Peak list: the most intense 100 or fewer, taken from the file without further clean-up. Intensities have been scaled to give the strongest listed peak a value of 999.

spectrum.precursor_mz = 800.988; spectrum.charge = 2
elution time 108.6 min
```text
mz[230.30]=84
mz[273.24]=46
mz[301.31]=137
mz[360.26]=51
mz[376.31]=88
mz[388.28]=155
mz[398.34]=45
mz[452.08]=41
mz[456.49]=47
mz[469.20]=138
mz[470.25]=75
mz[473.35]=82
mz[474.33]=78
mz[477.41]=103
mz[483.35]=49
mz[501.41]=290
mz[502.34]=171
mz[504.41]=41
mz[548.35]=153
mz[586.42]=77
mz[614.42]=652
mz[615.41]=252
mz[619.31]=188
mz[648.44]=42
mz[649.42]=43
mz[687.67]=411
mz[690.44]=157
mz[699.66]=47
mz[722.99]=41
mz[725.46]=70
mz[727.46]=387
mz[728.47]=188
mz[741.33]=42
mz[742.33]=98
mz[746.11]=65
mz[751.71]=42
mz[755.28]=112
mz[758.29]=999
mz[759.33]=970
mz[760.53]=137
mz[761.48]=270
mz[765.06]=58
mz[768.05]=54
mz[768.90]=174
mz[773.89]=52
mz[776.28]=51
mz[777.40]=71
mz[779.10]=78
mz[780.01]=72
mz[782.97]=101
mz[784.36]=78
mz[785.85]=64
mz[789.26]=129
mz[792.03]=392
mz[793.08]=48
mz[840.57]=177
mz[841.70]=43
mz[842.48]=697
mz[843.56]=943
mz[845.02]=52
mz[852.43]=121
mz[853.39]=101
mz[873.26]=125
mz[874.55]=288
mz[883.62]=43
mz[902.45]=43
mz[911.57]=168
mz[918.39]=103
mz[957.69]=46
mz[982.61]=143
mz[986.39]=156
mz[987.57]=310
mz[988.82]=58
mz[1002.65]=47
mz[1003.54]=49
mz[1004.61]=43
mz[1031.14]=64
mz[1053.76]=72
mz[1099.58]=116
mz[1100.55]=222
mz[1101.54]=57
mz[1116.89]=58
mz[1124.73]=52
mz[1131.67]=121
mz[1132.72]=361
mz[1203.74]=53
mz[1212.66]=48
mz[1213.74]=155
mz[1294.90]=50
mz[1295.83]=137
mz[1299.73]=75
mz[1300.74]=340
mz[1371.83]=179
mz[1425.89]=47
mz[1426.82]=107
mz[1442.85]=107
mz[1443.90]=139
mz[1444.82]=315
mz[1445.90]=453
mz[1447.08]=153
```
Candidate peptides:
1. [TMT6plex]-PASEIIAAAATK[TMT6plex]	99%
Elemental formula: C66[13C]8H127N15[15N]2O21 | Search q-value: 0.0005 | Precursor neutral mass: 1599.961 Da
Fragment annotation: 376.31 (y1), 477.41 (y2), 548.35 (y3), 619.31 (y4), 690.44 (y5), 761.48 (y6), 874.55 (y7), 987.57 (y8), 1203.74 (y10), 398.34 (b2), 614.42 (b4), 727.46 (b5), 840.57 (b6), 911.57 (b7), 982.61 (b8), 1053.76 (b9), 1124.73 (b10), 586.42 (a4), 883.62 (a7), 792.03 (precursor-H2O^2), 615.41 (b4 isotope), 728.47 (b5 isotope), 841.70 (b6 isotope)

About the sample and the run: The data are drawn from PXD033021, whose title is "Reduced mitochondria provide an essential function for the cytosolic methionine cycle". Derived from Paratrimastix pyriformis. Conditions of this sample: material: cells; tmt channels: differential centrifugation subcellular fractions (LOPIT). Protease: trypsin. Tandem mass spectra were obtained on Orbitrap Fusion by means of CID fragmentation. The fragment scans are low resolution (about ±0.5 m/z).